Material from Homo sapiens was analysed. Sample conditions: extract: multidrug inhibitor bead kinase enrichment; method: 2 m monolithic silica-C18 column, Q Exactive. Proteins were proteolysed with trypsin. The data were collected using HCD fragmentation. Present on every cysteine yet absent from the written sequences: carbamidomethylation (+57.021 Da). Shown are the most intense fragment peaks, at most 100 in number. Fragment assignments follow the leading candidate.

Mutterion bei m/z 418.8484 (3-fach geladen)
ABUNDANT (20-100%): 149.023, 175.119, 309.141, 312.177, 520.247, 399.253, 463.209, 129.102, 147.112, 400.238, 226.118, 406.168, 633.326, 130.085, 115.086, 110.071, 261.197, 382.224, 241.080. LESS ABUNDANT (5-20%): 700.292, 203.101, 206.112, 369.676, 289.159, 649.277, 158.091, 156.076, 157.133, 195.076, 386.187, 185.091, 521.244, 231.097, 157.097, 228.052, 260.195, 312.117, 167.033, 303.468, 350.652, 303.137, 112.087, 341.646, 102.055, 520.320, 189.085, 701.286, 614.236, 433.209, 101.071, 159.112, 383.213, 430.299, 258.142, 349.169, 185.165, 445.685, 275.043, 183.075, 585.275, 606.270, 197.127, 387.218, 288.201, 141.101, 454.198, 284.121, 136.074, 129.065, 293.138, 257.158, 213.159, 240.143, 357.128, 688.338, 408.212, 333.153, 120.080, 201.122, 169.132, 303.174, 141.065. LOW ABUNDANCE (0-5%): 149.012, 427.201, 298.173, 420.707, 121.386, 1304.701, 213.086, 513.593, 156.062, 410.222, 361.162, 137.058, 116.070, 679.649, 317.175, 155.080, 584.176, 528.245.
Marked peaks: {"y(1)": 175.119, "y(2)": 312.177, "y(3)": 427.201, "y(4)": 528.245, "y(5)": 585.275, "y(5)++": 293.138, "y(6)": 700.292, "y(6)++": 350.652, "y(8)++": 463.209, "y(8)+++": 309.141, "y(1)-NH3": 158.091, "y(6)-H2O++": 341.646, "y(7)-NH3++": 406.168, "y(8)-H2O++": 454.198, "b(2)-H2O": 241.080, "b(3)-H2O": 312.117, "a(1)": 102.055, "a(2)": 231.097, "PQN[+0.9840]GTD internal": 614.236, "Q immonium": 101.071, "H immonium": 110.071, "R-NH3 immonium": 112.087}
Suggested sequence: EEAPQN[+0.9840]GTDHR (prob. 99%)
Elemental formula: C49H75N17O22
Mass error: -3.1 ppm
Cleavages seen: 7 of 10
Protein match: Protein FAM83G (FAM83G, A6ND36)
Organism: Homo sapiens
Observed mass: 1253.523 Da